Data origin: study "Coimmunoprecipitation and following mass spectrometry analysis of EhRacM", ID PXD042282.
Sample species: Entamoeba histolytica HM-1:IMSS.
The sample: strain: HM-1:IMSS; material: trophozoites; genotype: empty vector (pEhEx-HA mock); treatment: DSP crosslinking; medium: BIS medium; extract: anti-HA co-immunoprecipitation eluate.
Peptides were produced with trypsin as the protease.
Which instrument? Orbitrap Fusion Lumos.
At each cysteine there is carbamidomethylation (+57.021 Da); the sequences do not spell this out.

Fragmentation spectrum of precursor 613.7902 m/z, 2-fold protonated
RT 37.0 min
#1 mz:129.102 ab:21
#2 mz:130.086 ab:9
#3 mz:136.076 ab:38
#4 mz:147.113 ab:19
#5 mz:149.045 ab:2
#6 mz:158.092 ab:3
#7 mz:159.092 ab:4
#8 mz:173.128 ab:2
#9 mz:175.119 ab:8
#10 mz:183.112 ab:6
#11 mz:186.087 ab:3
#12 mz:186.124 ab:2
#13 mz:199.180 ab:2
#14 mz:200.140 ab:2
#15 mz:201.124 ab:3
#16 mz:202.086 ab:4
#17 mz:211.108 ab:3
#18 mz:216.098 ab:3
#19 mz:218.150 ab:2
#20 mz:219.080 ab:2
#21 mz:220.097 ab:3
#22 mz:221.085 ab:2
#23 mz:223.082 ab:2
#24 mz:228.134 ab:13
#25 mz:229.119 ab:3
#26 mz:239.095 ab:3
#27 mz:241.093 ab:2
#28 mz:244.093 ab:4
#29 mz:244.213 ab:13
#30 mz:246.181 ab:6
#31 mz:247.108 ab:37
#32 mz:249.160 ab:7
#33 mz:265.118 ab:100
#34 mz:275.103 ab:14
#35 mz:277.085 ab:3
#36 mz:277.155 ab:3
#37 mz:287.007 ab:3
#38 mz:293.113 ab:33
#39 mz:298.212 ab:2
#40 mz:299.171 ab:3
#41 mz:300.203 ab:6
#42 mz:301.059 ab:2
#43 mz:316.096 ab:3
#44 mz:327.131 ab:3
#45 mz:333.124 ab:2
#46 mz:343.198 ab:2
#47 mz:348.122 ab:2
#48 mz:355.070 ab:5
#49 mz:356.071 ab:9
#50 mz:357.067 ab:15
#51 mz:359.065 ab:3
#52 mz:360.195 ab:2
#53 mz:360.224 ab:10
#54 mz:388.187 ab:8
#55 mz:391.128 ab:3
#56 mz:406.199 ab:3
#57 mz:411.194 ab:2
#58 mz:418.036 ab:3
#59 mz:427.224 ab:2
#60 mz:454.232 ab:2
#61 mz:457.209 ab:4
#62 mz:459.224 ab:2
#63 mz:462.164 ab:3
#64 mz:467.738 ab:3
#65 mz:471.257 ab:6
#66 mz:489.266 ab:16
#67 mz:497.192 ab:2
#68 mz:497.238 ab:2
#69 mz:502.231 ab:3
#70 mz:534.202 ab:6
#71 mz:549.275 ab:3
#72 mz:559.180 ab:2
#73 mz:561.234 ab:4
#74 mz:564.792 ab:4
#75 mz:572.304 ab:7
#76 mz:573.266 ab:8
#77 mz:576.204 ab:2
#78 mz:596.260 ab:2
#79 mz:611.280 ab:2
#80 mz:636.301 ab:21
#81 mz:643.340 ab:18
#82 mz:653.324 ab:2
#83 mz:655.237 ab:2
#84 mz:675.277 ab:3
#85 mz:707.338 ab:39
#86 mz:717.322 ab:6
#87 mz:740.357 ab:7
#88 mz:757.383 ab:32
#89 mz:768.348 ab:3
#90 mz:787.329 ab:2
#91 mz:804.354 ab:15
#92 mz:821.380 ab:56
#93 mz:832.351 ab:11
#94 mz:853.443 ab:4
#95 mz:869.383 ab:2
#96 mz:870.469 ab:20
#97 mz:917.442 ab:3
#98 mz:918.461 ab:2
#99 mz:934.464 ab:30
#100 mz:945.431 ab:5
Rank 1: EYLNAM(ox)ENVK
Estimated probability: 99%
Formula: C52H83N13O19S; Theoretical neutral mass: 1225.5649 Da; Precursor mass error: +0.8 ppm; Backbone bonds with an ion: 8 of 9; Species: Entamoeba histolytica
Fragment ions:
129.10: y1-H2O
130.09: y1-NH3
136.08: immonium Y
147.11: y1
158.09: int(NA-CO)
186.09: int(NA)
200.14: int(LN-CO)
216.10: int(EN-CO)
219.08: int(AM(ox))
228.13: int(LN)
244.09: int(EN)
246.18: y2
249.16: int(YL-CO)
265.12: a2
275.10: b2-H2O
277.09: int(M(ox)E)
277.16: int(YL)
293.11: b2
299.17: int(LNA)
333.12: int(NAM(ox))
343.20: y3-NH3
348.12: int(AM(ox)E)
360.22: y3
388.19: b3-H2O
391.13: int(M(ox)EN)
406.20: b3
411.19: y7 2+
459.22: y8-NH3 2+
462.16: int(NAM(ox)E)
467.74: y8 2+
471.26: y4-H2O
489.27: y4
502.23: b4-H2O
572.30: y5-CH4SO
573.27: b5-H2O
636.30: y5
643.34: y6-CH4SO
707.34: y6
757.38: y7-CH4SO
804.35: y7-NH3
821.38: y7
870.47: y8-CH4SO
917.44: y8-NH3
934.46: y8